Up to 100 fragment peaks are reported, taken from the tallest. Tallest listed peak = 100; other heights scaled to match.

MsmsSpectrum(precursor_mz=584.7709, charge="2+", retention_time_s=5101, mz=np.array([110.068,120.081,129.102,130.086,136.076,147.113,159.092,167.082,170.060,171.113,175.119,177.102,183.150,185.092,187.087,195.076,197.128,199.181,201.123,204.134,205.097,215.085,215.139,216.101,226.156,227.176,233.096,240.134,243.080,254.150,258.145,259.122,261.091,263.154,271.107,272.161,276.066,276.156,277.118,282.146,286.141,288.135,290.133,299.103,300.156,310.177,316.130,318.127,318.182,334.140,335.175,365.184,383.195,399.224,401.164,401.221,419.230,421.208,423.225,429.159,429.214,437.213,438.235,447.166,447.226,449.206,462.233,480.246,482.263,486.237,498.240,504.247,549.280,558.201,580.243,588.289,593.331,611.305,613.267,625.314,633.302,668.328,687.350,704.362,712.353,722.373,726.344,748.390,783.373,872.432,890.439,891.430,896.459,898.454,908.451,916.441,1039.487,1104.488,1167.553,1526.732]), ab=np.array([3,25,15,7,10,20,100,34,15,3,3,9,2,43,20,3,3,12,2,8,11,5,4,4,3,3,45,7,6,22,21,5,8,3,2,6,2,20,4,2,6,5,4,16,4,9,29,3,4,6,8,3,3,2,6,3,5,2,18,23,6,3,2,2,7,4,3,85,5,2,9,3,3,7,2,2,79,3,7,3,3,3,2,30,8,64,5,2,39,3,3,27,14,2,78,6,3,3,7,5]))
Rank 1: EMWEIGFEK
Confidence: confident, 99%
Chemical formula: C54H77N11O16S
Monoisotopic mass: 1167.5270 Da
Error: +0.2 ppm
Matched intensity: 65%
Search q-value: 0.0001
Protein match: Cytosol aminopeptidase (g.14109, A0A1B6FE83)
Precursor neutral mass: 1167.527 Da
Order not fixed by the main ion series: none
Annotated peaks:
120.08  immonium F
129.10  y1-H2O
130.09  y1-NH3
147.11  y1
159.09  immonium W
171.11  internal IG
177.10  internal GF-CO
205.10  internal GF
233.10  a2
243.08  b2-H2O
258.15  y2-H2O
261.09  b2
276.16  y2
277.12  internal FE
282.15  internal EIG-H2O
288.14  internal WE-CO
290.13  internal MW-CO
300.16  internal EIG
316.13  internal WE
318.13  internal MW
318.18  internal IGF
334.14  internal GFE
423.23  y3
429.16  b3-H2O
429.21  internal WEI
447.17  b3
447.23  internal EIGF
462.23  y4-H2O
480.25  y4
486.24  internal WEIG
558.20  b4-H2O
593.33  y5
704.36  y6-H2O
722.37  y6
890.44  y7-H2O
891.43  y7-NH3
908.45  y7
1039.49  y8

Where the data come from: Experimental condition: organism: Cuerna striata; material: spermatostyles (pooled from several males); extract: SDS-PAGE gel slice, in-gel tryptic digest; fraction: gel slice 3. Proteolysis was carried out with trypsin. The instrument used was Orbitrap Fusion Lumos.